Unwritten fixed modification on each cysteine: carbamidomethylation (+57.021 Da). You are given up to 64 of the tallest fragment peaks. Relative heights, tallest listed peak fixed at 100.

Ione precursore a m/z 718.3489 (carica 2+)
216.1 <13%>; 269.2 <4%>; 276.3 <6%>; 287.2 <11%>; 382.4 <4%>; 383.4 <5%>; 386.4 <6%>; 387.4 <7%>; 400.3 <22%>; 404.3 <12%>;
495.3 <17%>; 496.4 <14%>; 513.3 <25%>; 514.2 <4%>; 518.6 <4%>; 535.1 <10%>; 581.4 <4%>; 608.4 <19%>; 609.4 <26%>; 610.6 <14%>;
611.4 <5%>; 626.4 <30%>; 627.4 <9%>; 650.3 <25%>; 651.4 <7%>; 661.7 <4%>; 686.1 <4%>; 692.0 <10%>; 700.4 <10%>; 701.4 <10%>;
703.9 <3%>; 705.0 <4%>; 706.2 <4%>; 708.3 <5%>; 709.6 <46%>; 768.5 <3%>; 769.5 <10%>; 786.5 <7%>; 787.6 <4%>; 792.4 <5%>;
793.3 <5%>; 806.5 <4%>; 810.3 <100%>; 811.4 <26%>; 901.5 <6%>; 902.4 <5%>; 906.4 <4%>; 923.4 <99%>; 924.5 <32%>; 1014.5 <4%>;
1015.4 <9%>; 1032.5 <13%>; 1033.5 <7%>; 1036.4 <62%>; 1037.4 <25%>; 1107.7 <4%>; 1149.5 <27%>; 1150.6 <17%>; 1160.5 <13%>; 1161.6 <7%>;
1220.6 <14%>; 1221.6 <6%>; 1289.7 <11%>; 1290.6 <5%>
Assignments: 276.3 is y2 +EK, 404.3 is y3 +Q, 535.1 is y4 +M, 650.3 is y5 +D, 810.3 is y6 +C, 923.4 is y7 +L, 1036.4 is y8 +L, 1149.5 is y9 +L, 1220.6 is y10 +A, 216.1 is b2 +NT, 287.2 is b3 +A, 400.3 is b4 +L, 513.3 is b5 +L, 626.4 is b6 +L, 786.5 is b7 +C, 901.5 is b8 +D, 1032.5 is b9 +M, 1160.5 is b10 +Q, 1289.7 is b11 +E, 386.4 is y3-18, 792.4 is y6-18, 906.4 is y7-17, 269.2 is b3-18, 495.3 is b5-18, 608.4 is b6-18, 609.4 is b6-17, 768.5 is b7-18, 769.5 is b7-17, 1014.5 is b9-18, 1015.4 is b9-17, 709.6 is p-18^2, 514.2 is b5 13C, 610.6 is b6-17 13C, 627.4 is b6 13C, 651.4 is y5 13C, 787.6 is b7 13C, 811.4 is y6 13C, 902.4 is b8 13C, 924.5 is y7 13C, 1033.5 is b9 13C, 1037.4 is y8 13C, 1150.6 is y9 13C, 1161.6 is b10 13C, 1221.6 is y10 13C, 1290.6 is b11 13C
Leading candidate: NTALLLCDMQEK
Conf.: 99%
Modified residues: only the fixed ones
Chemical formula: C59H102N16O21S2
Theoretical neutral mass: 1434.6847 Da
Mass error: -1.0 ppm
Explained intensity: 88%

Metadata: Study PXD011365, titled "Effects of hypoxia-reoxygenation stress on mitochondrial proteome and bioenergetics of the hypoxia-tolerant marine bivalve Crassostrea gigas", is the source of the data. The sample analysed here came from Magallana gigas. Sample conditions: material: gill mitochondria; extract: phosphoprotein-enriched mitochondrial proteins. The digestion used trypsin. Fragmentation was done with CID. MS2 resolution: low (0.5 m/z tolerance).